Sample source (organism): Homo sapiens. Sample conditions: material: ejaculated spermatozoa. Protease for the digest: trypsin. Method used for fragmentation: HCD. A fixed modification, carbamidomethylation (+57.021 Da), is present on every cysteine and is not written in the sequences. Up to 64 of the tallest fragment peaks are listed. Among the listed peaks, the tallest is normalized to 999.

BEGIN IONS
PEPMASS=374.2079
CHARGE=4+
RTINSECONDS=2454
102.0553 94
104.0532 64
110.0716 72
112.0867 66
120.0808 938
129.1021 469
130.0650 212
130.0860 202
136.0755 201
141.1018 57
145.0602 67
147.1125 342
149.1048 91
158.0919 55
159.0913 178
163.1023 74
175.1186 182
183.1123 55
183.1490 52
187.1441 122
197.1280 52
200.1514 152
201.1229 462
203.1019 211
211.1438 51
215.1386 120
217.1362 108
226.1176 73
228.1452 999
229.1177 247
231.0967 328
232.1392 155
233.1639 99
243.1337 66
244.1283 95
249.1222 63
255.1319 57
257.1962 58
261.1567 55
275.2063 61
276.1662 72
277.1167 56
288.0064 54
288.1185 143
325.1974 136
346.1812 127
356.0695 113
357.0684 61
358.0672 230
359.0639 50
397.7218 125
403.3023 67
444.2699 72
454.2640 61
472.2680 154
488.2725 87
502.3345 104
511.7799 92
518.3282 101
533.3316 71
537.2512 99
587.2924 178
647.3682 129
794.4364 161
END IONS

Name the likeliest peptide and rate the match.
RAPFDLFEN[Deamidated]KKK - 0.99

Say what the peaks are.
  147.1125 y1
  275.2063 y2
  403.3023 y3
  518.3282 y4
  647.3682 y5
  794.4364 y6
  397.7218 y6 2+
  454.2640 y7 2+
  511.7799 y8 2+
  228.1452 b2
  325.1974 b3
  163.1023 b3 2+
  472.2680 b4
  587.2924 b5
  129.1021 y1-H2O
  130.0860 y1-NH3
  257.1962 y2-H2O
  537.2512 b9-H2O 2+
  200.1514 a2
  444.2699 a4
  201.1229 int. DL-CO
  229.1177 int. DL
  233.1639 int. LF-CO
  244.1283 int. N[Deamidated]K
  249.1222 int. FE-CO
  261.1567 int. LF
  277.1167 int. FE
  102.0553 Imm-E
  112.0867 Imm-R-NH3
  120.0808 Imm-F

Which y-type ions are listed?
y1, y2, y3, y4, y5, y6, y7 and y8.

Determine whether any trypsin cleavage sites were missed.
Missed after R1, K10 and K11; count 3.

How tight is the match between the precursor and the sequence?
Since the calculated m/z is 374.2082, the error works out to -0.9 ppm.

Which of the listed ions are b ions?
b2, b3, b4 and b5.